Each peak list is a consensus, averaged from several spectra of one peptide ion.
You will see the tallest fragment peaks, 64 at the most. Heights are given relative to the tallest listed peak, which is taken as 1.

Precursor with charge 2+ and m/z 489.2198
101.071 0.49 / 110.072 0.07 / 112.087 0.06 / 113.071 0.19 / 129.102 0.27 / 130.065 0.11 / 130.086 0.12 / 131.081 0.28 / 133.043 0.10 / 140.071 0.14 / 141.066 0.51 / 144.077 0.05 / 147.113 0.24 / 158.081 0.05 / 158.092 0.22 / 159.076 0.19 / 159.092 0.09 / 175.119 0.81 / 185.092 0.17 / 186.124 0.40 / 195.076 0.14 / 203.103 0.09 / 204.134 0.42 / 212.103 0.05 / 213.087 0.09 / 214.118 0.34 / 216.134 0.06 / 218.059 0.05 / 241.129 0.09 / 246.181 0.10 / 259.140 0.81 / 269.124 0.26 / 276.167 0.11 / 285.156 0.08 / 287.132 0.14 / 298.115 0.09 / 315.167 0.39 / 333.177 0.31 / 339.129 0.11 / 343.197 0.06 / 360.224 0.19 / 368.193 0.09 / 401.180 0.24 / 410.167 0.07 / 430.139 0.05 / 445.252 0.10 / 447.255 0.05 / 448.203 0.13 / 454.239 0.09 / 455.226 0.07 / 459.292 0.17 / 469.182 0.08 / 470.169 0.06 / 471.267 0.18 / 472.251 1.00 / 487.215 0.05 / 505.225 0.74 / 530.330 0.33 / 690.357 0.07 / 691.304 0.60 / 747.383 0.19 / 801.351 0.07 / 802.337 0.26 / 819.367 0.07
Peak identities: 147.113 y1+; 204.134 y2+; 333.177 y3+; 448.203 y4+; 505.225 y5+; 691.304 y6+; 819.367 y7+; 159.076 b2+; 287.132 b3+; 129.102 y1-H2O+; 130.086 y1-NH3+; 186.124 y2-H2O+; 315.167 y3-H2O+; 487.215 y5-H2O+; 801.351 y7-H2O+; 802.337 y7-NH3+; 401.180 y7-H2O++; 141.066 b2-H2O+; 269.124 b3-H2O+; 131.081 a2+; 259.140 a3+; 101.071 imm Q; 159.092 imm W
Best match: GTQWGDEGK (0.99)
PTMs: none
Chemical formula: C41H60N12O16
Organism: Escherichia coli
Order not fixed by the main ion series: G1-T2

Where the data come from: Material from Escherichia coli was analysed. Fragmentation was done with HCD.